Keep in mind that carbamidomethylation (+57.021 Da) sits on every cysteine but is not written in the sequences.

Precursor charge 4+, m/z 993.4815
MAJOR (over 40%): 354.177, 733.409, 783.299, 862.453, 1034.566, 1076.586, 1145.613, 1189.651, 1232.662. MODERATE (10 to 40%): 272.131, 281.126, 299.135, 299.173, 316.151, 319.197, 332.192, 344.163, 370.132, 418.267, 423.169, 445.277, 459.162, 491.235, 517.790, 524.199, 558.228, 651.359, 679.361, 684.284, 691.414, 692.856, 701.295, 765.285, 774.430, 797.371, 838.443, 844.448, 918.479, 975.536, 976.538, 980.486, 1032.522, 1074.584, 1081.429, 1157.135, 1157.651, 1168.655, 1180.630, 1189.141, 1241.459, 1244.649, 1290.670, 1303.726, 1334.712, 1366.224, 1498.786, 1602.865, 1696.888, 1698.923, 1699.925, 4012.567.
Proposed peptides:
  MQYGSTDPNSCPQQPLMVTHPNLAAPTPVM[+15.9949]FVLANK: 0.90
Mods: oxidation on M30 | Formula: C173H272N46O53S4 | Intensity explained: 50% | Bonds covered: 15 of 35 | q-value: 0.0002 | Precursor neutral mass: 3969.897 Da | Residues the ladder does not order: M1-Y3, G4-D7, P8-S10, P12-Q14, P15-M17, V18-T19, P21-A24, P26-T27, P28-V29, F31-V32, A34-K36
Interpreted peaks:
281.126 internal PNS-H2O
299.135 internal PNS
299.173 internal NLA
332.192 y3+
344.163 internal PVM[+15.9949]
354.177 internal PQQ
423.169 b3+
445.277 y4+
459.162 internal PNSC
491.235 internal PVM[+15.9949]F
517.790 y9++
679.361 y19+++
691.414 y6+
765.285 b7-H2O+
783.299 b7+
838.443 y7+
918.479 y17++
1034.566 y9+
1081.429 b10+
1157.135 y22-CH4SO++
1180.630 y22-NH3++
1189.141 y22++
1189.651 y22++ iso1
1232.662 y11+
1241.459 b11+
1244.649 y23-NH3++
1303.726 y12+
1698.923 y16+
1699.925 y16+ iso1

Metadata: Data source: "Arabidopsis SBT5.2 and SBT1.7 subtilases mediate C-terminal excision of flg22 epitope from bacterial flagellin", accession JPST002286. Sample details: organism: Arabidopsis thaliana; strain: Columbia; material: native 2D gel piece of submerged culture medium; genotype: wild type; medium: B5 liquid medium with 1% sucrose; extract: in-gel Lys-C/trypsin digest. Proteins were proteolysed with trypsin. Spectra from Q Exactive, fragmentation method HCD.